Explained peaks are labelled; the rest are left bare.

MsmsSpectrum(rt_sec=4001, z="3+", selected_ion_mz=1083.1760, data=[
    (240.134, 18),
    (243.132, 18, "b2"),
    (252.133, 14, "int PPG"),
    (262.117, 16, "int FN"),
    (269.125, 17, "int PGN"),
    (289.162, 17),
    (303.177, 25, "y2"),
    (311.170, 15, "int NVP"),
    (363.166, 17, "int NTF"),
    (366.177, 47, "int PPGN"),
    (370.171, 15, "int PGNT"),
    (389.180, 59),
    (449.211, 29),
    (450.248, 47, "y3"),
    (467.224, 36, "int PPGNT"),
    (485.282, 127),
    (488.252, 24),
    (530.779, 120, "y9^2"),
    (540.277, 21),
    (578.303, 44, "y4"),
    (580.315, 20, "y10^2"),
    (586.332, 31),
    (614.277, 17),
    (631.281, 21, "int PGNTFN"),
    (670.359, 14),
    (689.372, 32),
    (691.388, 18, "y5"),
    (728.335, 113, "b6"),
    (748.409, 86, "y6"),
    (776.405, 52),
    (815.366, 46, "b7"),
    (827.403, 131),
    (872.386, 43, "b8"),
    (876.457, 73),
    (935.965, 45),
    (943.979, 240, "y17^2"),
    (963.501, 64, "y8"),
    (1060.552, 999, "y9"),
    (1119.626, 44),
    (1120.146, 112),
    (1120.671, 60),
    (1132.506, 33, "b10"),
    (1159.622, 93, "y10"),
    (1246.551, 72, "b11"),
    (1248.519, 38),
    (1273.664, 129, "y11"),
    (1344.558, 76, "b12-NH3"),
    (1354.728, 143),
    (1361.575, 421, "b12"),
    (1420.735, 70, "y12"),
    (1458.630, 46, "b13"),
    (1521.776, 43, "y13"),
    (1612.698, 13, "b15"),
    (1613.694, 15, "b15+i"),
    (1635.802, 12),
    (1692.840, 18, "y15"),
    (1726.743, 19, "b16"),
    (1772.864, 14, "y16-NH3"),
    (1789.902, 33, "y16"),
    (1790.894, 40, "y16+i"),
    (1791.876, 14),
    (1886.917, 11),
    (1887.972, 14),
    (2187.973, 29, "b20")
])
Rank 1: IESFNHSGPYNDPPGNTFNVPSQGLQFQR
How sure: very high
Modified residues: none; Elemental formula: C144H207N41O46; Precursor error: -1.8 ppm; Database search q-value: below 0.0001; Protein match: Pre-mRNA cleavage complex 2 protein Pcf11 (Pcf11, G3X9Z4); Observed mass: 3246.506 Da; Order taken from the database: I1-E2, S3-H6, P9-Y10, S22-Q23, Q28-R29

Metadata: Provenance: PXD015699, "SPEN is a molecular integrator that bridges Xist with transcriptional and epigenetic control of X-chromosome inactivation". The sample was taken from Mus musculus. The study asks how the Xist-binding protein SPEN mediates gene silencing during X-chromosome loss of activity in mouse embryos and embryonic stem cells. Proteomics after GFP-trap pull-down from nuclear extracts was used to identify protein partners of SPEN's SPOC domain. Sample conditions: material: nuclear extract; extract: GFP-trap immunoprecipitate. Protease for the digest: trypsin. Setup: Q Exactive HF-X, HCD.